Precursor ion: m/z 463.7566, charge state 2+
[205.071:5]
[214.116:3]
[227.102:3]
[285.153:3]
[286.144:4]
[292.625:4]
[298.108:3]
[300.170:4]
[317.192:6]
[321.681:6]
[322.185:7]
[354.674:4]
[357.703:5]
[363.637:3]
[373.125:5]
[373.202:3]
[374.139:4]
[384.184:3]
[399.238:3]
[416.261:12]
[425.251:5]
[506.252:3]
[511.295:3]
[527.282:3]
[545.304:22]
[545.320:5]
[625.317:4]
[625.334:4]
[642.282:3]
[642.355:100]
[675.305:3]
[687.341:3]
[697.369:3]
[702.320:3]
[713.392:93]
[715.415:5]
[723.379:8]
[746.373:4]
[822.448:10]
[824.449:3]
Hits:
* NVAPEVAAR [0.99]
Mods: none
Calculated monoisotopic mass: 925.4981 Da
Precursor error: +0.6 ppm
Protein match: N-(5'-phosphoribosyl)anthranilate isomerase (trpF, P12289)
Organism: Caulobacter vibrioides
Precursor neutral mass: 925.499 Da
Ions assigned: y6 (642.355) | y7 (713.392) | y5 (545.304) | y4 (416.261) | y6++ (321.681) | y3 (317.192) | y6-NH3 (625.334) | y3-NH3 (300.170) | PE internal (227.102) | b2 (214.116) | b3 (285.153) | y4-NH3 (399.238)

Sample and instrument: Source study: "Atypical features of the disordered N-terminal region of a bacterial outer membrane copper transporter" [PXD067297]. Derived from Caulobacter vibrioides NA1000. Sample conditions: strain: NA1000; medium: PYE. Protease: trypsin. Mass spectrometer used: timsTOF Pro.